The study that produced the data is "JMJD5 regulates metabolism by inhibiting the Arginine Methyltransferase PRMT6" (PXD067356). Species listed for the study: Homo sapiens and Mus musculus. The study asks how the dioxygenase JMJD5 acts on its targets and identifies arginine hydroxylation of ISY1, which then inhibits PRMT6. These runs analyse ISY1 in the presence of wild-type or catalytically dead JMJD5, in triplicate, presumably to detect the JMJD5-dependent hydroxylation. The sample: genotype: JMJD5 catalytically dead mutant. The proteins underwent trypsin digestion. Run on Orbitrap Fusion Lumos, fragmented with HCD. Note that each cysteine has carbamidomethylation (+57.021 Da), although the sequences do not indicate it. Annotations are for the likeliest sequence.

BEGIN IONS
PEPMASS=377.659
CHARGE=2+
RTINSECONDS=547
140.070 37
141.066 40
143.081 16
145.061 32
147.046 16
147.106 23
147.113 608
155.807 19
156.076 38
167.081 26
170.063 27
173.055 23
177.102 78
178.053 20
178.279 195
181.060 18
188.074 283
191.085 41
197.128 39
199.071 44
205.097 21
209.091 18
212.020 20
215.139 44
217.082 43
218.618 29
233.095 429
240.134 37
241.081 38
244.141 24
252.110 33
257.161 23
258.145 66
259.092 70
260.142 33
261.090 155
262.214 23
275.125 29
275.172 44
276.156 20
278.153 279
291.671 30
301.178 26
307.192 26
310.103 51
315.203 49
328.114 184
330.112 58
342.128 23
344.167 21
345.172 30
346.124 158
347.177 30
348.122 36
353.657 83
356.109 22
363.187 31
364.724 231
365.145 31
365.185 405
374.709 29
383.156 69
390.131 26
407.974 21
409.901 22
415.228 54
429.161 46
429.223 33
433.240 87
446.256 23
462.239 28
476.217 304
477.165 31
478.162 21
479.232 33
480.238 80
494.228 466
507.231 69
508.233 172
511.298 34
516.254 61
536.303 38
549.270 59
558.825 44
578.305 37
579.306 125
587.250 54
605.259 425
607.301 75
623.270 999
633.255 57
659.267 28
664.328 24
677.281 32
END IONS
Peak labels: 233.10: a2, 258.15: y3-H2O, 261.09: b2, 276.16: y3, 330.11: b3-H2O, 348.12: b3, 476.22: y5-H2O, 494.23: y5, 605.26: y6-H2O, 623.27: y6
Potential peptides:
  MESMVSA: medium
Measured neutral mass: 753.303 Da